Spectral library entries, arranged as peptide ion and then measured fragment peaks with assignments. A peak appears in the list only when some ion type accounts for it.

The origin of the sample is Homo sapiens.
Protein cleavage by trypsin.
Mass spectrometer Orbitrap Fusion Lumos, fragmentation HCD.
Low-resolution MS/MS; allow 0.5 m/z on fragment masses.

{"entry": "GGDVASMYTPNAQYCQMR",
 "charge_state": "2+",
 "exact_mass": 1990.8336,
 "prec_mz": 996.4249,
 "m_z": [136.1, 175.1, 301.2, 329.1, 372.3, 487.2, 600.3, 606.4, 700.2, 828.3, 979.5, 1110.5, 1111.5, 1211.5, 1212.5, 1374.6, 1375.7],
 "int": [851, 2179, 1410, 1016, 1406, 1276, 1472, 947, 911, 1281, 941, 10000, 4753, 4024, 2258, 3204, 2193],
 "annotation": ["imm. Y", "y1", "a4", "b4", "a5", "b6", "b7-H2O", "y10^2", "y5", "y6", "b10", "y9", "y9 iso1", "y10", "y10 iso1", "y11", "y11 iso1"]}
Chance of being right: 0.99